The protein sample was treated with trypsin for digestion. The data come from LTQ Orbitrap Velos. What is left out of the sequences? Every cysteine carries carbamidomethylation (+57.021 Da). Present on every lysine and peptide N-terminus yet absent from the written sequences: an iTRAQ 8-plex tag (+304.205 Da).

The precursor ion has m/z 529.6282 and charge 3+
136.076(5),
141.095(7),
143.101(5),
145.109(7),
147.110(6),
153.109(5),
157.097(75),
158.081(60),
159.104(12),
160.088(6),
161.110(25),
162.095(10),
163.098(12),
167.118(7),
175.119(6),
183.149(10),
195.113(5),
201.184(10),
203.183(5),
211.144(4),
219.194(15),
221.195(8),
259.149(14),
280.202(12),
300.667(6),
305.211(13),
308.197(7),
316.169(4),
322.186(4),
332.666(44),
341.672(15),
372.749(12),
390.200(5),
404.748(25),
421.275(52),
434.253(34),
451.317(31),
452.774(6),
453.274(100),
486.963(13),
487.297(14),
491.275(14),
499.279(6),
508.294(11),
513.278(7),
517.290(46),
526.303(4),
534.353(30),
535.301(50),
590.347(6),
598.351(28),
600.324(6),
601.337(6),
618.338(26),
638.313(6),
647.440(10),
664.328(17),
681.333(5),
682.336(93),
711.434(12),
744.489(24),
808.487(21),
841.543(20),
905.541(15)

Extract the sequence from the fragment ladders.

A neutral mass of 1585.863 Da follows from the precursor at m/z 529.6282 with charge 3+.

y series from the C-terminal end, starting value H2O + H+ (19.018):
y1 451.317: +432.299 = K(+304.21)
y2 598.351: +147.034 = M(+15.99)
y3 711.434: +113.083 = L/I
y4 808.487: +97.053 = P
y5 905.541: +97.054 = P
Mass difference, last y ion to MH+: 681.33 = a stretch of undetermined residues

The b ions, taken from the N-terminus, build up from a proton (1.007):
b1 434.253: +433.246 = E with the terminal +304.21
b2 535.301: +101.048 = T
b3 682.336: +147.035 = M(+15.99)

The matched sequence, ETM(ox)PPLM(ox)K, has a theoretical mass of 1585.867 Da. The mass differences alone cannot distinguish L from I.

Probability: 99%
Ion assignments:
167.118	int(PP-28)
183.149	int(PL-28)
195.113	int(PP)
211.144	int(PL)
305.211	intact tag
308.197	int(PPL)
372.749	y4-64^2+
404.748	y4^2+
421.275	y5-64^2+
434.253	b1
451.317	y1
453.274	y5^2+
508.294	parent-64^3+
517.290	b2-18
534.353	y2-64
535.301	b2
598.351	y2
618.338	b3-64
647.440	y3-64
664.328	b3-18
682.336	b3
711.434	y3
744.489	y4-64
808.487	y4
841.543	y5-64
905.541	y5